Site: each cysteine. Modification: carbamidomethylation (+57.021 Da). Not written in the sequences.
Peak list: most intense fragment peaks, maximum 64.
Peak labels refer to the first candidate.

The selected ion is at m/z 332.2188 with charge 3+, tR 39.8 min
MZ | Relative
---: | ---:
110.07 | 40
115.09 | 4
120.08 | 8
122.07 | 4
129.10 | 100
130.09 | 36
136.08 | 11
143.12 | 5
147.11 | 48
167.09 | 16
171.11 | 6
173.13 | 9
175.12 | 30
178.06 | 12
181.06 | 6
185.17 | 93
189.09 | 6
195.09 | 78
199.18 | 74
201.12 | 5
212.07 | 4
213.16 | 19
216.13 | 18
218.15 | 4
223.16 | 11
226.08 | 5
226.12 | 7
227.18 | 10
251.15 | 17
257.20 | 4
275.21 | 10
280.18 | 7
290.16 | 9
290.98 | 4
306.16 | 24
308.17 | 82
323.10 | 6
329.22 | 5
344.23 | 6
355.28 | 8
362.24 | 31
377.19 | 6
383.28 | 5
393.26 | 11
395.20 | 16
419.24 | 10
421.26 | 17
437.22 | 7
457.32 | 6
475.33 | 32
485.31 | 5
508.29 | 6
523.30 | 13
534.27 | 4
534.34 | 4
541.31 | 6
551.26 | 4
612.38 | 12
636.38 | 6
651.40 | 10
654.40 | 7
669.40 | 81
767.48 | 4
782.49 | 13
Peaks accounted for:
147.11  y1 +K
275.21  y2 +K
362.24  y3 +S
475.33  y4 +I
612.38  y5 +H
669.40  y6 +G
782.49  y7 +I
213.16  b2 +VL
129.10  y1-H2O
130.09  y1-NH3
257.20  y2-H2O
344.23  y3-H2O
457.32  y4-H2O
651.40  y6-H2O
185.17  a2
308.17  IGH internal
329.22  ISK internal
395.20  GHIS internal
421.26  LIGH internal
110.07  imm H
Leading candidate: VLIGHISKK - very strong, 99%
PTMs: none | Mass error: +1.1 ppm | Explained intensity: 57% | Bonds covered: 7 of 8 | From protein: General transcription factor 3C polypeptide 4 (GTF3C4, Q9UKN8) | Species: Homo sapiens | Neutral mass: 993.635 Da

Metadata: Sample organism: Homo sapiens. Recorded for this sample: strain: HEK293T; material: cells; method: Q Exactive, data-dependent MS/MS. Proteolysis was carried out with trypsin. Fragmentation type: HCD.